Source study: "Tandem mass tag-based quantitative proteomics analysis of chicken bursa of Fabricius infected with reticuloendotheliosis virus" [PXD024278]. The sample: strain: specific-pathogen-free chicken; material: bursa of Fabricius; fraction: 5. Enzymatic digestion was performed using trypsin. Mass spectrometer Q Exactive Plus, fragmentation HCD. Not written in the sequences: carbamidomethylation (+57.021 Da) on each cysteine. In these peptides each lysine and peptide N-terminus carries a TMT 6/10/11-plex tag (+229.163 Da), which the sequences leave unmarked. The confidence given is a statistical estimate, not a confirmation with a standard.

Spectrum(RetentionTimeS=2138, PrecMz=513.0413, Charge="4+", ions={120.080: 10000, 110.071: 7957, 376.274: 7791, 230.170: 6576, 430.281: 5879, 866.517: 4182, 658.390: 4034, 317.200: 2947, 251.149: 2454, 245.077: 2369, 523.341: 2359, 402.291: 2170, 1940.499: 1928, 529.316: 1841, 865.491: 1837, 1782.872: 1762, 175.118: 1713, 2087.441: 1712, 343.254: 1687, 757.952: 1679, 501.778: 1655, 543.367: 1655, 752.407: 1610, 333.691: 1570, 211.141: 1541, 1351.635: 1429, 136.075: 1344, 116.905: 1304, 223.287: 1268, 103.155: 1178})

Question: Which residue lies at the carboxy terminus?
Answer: Lysine (K).

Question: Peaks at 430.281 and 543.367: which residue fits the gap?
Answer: They sit 113.086 apart, and that matches leucine or isoleucine (L/I) (residue mass 113.084).

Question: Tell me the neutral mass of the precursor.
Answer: A neutral mass of 2048.136 Da follows from (m/z − 1.00728) × 4.

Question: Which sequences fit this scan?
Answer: SIIDEFLHINDFK (high)

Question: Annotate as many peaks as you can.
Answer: y1 376.27, y2 523.34, y4 752.41, y5 865.49, y6++ 501.78, b1 317.20, b2 430.28, b3 543.37, b4 658.39, a2 402.29, DE internal 245.08, LH internal 251.15, Imm-H 110.07, Imm-F 120.08, tag ion 230.17

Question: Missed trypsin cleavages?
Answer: There are none.

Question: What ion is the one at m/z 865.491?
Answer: At m/z 865.491: y5, corresponding to the last 5 residues (INDFK), charge 1+.

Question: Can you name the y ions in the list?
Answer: y1, y2, y4, y5 and y6.

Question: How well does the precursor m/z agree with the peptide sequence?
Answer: Using the theoretical m/z of 513.0410, one obtains an error of +0.6 ppm.